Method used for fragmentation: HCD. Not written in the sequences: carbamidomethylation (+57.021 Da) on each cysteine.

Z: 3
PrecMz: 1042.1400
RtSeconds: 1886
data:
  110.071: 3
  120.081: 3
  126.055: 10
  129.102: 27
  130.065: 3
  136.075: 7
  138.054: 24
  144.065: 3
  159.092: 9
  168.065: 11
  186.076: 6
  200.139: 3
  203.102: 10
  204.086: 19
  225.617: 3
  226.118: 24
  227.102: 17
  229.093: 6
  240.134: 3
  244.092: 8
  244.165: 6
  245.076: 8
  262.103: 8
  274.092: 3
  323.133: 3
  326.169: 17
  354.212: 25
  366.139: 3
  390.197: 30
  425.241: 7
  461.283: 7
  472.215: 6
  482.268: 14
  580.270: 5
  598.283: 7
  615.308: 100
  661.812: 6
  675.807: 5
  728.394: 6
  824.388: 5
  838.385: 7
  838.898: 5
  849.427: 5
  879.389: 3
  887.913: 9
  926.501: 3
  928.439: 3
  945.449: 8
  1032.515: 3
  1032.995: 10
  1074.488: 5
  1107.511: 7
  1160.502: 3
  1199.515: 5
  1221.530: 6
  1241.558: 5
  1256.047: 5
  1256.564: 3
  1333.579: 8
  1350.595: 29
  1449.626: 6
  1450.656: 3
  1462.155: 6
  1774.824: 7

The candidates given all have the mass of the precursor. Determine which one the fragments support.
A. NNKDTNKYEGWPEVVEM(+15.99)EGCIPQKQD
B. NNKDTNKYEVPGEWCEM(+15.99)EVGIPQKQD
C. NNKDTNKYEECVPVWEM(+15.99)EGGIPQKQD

Best fit: A
b and y ions matched: 16 for A, 9 for B and 7 for C.

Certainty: very high, 99%
Peak labels:
y(5): 615.308
y(3): 390.197
b(11): 1350.595
int(PQK): 354.212
int(PQ): 226.118
int(PEV): 326.169
int(PE): 227.102
int(PQKQ): 482.268
imm W: 159.092
b(15)^2+: 887.913
y(8): 945.449
y(2)-NH3: 245.076
b(11)-NH3: 1333.579
y(2)-H2O: 244.092
y(2): 262.103
int(PEVV): 425.241
b(14)^2+: 838.385
y(5)-NH3: 598.283
b(15): 1774.824
b(9): 1107.511
imm Y: 136.075
b(2): 229.093
y(6): 728.394
y(12): 1449.626
y(10): 1221.530
b(4): 472.215
y(9): 1074.488
b(11)^2+: 675.807
y(15)-NH3^2+: 879.389